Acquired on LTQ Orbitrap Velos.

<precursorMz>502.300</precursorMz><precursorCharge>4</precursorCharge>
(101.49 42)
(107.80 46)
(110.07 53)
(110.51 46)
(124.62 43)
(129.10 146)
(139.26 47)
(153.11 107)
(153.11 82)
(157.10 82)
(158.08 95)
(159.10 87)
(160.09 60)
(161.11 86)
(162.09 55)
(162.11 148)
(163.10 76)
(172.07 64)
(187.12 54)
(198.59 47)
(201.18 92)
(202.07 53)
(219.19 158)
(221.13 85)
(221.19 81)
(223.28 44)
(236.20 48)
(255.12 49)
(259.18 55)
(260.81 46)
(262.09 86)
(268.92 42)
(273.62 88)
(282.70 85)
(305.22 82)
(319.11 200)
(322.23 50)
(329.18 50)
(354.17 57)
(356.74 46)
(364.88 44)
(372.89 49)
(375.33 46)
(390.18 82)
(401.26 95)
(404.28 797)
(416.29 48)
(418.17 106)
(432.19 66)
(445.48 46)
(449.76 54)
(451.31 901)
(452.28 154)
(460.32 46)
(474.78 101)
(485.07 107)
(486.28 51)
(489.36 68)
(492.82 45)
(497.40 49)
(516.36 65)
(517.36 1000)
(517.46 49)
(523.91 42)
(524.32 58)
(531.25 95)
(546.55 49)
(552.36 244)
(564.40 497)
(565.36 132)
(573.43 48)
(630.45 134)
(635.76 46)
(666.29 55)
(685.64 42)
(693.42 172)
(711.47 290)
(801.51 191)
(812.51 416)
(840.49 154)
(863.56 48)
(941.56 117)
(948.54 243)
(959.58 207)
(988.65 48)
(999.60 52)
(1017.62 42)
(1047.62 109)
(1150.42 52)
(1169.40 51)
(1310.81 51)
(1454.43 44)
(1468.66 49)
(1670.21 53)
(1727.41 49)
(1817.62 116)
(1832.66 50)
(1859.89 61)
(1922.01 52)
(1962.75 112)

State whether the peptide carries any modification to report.
Yes, as follows: an iTRAQ 8-plex tag on the N-terminus, oxidation on M7 and an iTRAQ 8-plex tag on K13.

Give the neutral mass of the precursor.
2005.171 Da, i.e. (m/z − 1.00728) × 4.

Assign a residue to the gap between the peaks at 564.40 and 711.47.
Observed 147.07, residue mass 147.07, matched to phenylalanine (F).

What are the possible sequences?
#1 (itraq8)-VIIGGGM(ox)VFTFLK(itraq8) | very strong

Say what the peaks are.
int(GGG) 172.07, int(GGM(ox)) 262.09, y2++ 282.70, whole tag 305.22, int(GGGM(ox)) 319.11, b1 404.28, y1 451.31, a2 489.36, b2 517.36, y2 564.40, b3 630.45, y3 711.47, b6 801.51, y4 812.51, y5-H2O 941.56, b7 948.54, y5 959.58, b8 1047.62

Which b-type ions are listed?
b1, b2, b3, b6, b7 and b8.

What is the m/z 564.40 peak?
The identity of the m/z 564.40 peak is y2: the last 2 residues (LK), charge 1+.

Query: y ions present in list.
y1, y2, y3, y4 and y5.